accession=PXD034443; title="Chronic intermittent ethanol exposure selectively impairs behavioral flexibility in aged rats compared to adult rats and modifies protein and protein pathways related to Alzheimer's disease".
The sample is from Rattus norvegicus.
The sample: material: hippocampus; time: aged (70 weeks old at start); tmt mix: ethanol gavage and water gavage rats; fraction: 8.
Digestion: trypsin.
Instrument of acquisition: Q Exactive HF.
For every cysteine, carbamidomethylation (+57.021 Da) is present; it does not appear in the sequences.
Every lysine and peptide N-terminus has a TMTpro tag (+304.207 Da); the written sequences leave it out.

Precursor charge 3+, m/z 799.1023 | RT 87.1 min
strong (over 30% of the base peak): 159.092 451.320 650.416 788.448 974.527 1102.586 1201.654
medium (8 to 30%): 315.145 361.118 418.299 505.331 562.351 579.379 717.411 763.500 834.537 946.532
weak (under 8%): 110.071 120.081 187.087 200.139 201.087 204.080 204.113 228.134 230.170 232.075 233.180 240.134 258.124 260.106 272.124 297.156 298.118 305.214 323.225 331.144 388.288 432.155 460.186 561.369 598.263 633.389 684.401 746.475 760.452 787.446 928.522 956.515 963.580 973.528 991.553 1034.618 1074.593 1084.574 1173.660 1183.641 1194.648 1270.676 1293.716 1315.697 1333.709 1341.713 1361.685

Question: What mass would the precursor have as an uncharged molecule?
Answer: Applying (m/z − 1.00728) × 3 yields 2394.285 Da.

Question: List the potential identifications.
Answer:
  ISPDAWQVCAEALAQK [0.99]

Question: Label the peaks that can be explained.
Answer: y1 (451.32) | y2 (579.38) | y3 (650.42) | y4 (763.50) | y5 (834.54) | y6 (963.58) | y7 (1034.62) | y8 (1194.65) | y9 (1293.72) | b1 (418.30) | b2 (505.33) | b4 (717.41) | b5 (788.45) | b6 (974.53) | b7 (1102.59) | b8 (1201.65) | b9 (1361.69) | y2-H2O (561.37) | y2-NH3 (562.35) | y3-NH3 (633.39) | y4-NH3 (746.48) | b6-H2O (956.52) | b7-H2O (1084.57) | b8-H2O (1183.64) | a5 (760.45) | a6 (946.53) | a7 (1074.59) | a8 (1173.66) | int QV-CO (200.14) | int AE (201.09) | int CA-CO (204.08) | int QV (228.13) | int CA (232.08) | int AW (258.12) | int VC (260.11) | int AEA (272.12) | int WQ (315.15) | int VCA (331.14) | int CAE (361.12) | int CAEA (432.16) | int VCAE (460.19) | int PDAWQ (598.26) | imm. W (159.09) | cleaved tag (305.21)

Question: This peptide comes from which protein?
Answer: Exportin-T (Xpot, A0A8I5ZT11), residues 30 to 45 (not unique: other genes encoding it, 1).